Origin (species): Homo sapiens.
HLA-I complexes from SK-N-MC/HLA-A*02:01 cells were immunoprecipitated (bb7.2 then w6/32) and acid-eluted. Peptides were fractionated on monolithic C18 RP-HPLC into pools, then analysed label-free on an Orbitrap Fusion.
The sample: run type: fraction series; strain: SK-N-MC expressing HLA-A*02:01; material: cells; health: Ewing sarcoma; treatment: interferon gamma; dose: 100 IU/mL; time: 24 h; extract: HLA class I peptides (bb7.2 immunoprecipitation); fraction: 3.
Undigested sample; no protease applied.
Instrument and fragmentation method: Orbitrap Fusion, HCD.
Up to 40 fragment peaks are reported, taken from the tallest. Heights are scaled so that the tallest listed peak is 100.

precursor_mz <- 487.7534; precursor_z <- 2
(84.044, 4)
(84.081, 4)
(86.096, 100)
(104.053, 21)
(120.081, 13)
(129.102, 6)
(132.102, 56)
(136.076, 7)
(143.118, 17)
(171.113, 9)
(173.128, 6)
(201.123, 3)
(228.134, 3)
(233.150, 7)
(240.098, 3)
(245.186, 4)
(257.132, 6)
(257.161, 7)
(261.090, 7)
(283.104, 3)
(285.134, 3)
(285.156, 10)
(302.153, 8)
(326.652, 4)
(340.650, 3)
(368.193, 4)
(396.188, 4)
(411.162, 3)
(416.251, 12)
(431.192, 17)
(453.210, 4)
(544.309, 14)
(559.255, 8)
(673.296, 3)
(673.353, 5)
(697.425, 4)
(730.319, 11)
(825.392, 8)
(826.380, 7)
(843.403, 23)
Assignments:
132.10	y1 +L
245.19	y2 +L
416.25	y5 +GGG
544.31	y6 +Q
673.35	y7 +E
171.11	b2 +GL
302.15	b3 +M
431.19	b4 +E
559.26	b5 +Q
673.30	b7 +GG
730.32	b8 +G
843.40	b9 +L
825.39	b9-H2O
826.38	b9-NH3
143.12	a2
228.13	int(GGL)
261.09	int(ME)
285.16	int(GGGL)
84.04	immonium E-H2O
86.10	immonium L/I
104.05	immonium M
Leading candidate: GLMEQGGGLL, 0.99
PTMs: none
Theoretical neutral mass: 973.4903 Da
Error: +2.0 ppm
Matched intensity: 78%
Cleavages seen: 7 of 9
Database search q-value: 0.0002
Residues the ladder does not order: G1-L2